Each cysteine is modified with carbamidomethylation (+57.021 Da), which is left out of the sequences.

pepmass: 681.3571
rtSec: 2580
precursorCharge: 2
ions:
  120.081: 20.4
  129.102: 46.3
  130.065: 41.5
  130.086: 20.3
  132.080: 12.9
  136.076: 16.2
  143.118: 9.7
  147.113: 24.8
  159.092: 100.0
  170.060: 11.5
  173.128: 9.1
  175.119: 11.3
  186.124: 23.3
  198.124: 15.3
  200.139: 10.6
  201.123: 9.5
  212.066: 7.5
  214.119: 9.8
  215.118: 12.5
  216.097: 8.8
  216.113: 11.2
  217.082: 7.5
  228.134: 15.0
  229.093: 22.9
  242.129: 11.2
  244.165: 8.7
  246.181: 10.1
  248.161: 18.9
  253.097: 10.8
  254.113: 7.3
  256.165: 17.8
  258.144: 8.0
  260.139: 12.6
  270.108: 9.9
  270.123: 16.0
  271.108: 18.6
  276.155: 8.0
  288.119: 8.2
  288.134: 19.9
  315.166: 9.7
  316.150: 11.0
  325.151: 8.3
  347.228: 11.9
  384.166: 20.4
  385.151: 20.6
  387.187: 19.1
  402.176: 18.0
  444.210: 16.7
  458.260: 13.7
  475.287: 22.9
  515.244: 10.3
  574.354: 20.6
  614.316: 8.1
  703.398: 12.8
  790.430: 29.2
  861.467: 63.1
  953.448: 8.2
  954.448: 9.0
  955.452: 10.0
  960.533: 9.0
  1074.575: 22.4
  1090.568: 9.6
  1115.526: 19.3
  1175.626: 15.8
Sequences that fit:
  WTNVASEVQVTK, 99%
Modified residues: none
Monoisotopic mass: 1360.6987 Da
Mass error: +0.7 ppm
Explained intensity: 66%
Taxon: Homo sapiens
Residues whose order the peaks leave open: none
Labelled peaks: [(147.113, "y1"), (248.161, "y2"), (347.228, "y3"), (475.287, "y4"), (574.354, "y5"), (703.398, "y6"), (790.430, "y7"), (861.467, "y8"), (960.533, "y9"), (1074.575, "y10"), (1175.626, "y11"), (288.134, "b2"), (402.176, "b3"), (129.102, "y1-18"), (130.086, "y1-17"), (458.260, "y4-17"), (270.123, "b2-18"), (384.166, "b3-18"), (385.151, "b3-17"), (260.139, "a2"), (173.128, "internal-VT-28"), (186.124, "internal-NV-28"), (200.139, "internal-VQ-28"), (201.123, "internal-VT"), (214.119, "internal-NV"), (216.097, "internal-TN"), (217.082, "internal-SE"), (228.134, "internal-VQ"), (258.144, "internal-VAS"), (270.108, "internal-ASE-18"), (288.119, "internal-ASE"), (315.166, "internal-TNV"), (316.150, "internal-SEV"), (387.187, "internal-VASE"), (444.210, "internal-SEVQ"), (159.092, "imm(W)")]

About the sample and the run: The sample derives from Homo sapiens. Experimental condition: clinical group: histologically normal; time: adult; material: heart; extract: basic reversed-phase peptide fractionation; method: basic reversed-phase fractionation, LTQ Orbitrap Elite; fraction: 06. Fragmentation was done with HCD.